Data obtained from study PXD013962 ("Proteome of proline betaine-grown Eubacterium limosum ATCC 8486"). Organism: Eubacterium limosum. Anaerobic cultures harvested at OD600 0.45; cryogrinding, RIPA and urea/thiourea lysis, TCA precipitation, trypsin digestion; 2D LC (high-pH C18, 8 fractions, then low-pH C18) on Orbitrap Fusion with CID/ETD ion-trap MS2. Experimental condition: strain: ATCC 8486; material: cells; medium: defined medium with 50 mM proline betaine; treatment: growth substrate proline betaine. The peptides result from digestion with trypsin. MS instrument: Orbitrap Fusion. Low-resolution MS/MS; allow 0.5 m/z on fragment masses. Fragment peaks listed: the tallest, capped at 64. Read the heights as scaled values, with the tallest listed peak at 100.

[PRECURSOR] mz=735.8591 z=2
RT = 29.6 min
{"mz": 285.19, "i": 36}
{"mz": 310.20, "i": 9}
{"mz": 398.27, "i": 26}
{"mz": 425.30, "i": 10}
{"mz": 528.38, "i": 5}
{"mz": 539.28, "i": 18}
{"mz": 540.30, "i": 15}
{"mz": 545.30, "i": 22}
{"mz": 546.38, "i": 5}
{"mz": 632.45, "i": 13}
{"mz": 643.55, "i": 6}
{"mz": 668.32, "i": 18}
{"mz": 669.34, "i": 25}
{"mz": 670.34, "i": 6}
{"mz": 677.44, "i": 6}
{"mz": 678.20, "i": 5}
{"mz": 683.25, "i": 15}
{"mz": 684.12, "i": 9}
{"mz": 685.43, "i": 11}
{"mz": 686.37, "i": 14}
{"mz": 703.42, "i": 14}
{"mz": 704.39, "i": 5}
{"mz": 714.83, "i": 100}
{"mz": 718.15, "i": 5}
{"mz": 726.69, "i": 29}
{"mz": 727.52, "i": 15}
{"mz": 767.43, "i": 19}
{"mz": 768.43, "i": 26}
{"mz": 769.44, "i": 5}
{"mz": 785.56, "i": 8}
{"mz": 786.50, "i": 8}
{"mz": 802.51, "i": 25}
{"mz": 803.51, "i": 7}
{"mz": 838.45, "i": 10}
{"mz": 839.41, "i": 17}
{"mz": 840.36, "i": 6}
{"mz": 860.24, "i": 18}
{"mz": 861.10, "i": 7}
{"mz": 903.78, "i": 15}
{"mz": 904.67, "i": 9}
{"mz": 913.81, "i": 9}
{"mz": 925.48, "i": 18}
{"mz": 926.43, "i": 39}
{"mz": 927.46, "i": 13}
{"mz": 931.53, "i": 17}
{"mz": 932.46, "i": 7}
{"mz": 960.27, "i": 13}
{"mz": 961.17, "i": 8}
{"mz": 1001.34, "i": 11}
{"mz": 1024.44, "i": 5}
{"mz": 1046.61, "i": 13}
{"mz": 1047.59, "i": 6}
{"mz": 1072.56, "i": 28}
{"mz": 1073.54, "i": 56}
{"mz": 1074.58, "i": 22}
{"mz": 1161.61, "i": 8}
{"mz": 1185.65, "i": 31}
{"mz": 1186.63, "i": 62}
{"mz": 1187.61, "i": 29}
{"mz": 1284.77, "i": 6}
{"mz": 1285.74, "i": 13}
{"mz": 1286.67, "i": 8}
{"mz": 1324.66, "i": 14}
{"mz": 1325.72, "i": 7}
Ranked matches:
- NAVLFSAVEDN[+0.9840]YK: 0.95
Chemical formula: C66H99N15O23 | Calculated monoisotopic mass: 1469.7038 Da | Share of listed intensity explained: 59% | Bond coverage: 11 of 12 | Taxon: Eubacterium limosum | Measured neutral mass: 1469.704 Da | Order taken from the database: N1-A2
Matched peaks:
285.19: b3
310.20: y2
398.27: b4
425.30: y3
528.38: b5-NH3
540.30: y4
545.30: b5
546.38: b5 isotope
632.45: b6
643.55: y11 2+
669.34: y5
670.34: y5 isotope
685.43: b7-H2O
686.37: b7-NH3
703.42: b7
704.39: b7 isotope
768.43: y6
769.44: y6 isotope
785.56: b8-NH3
802.51: b8
803.51: b8 isotope
839.41: y7
840.36: y7 isotope
926.43: y8
927.46: y8 isotope
931.53: b9
932.46: b9 isotope
1046.61: b10
1047.59: b10 isotope
1073.54: y9
1074.58: y9 isotope
1161.61: b11
1186.63: y10
1187.61: y10 isotope
1285.74: y11
1286.67: y11 isotope
1324.66: b12
1325.72: b12 isotope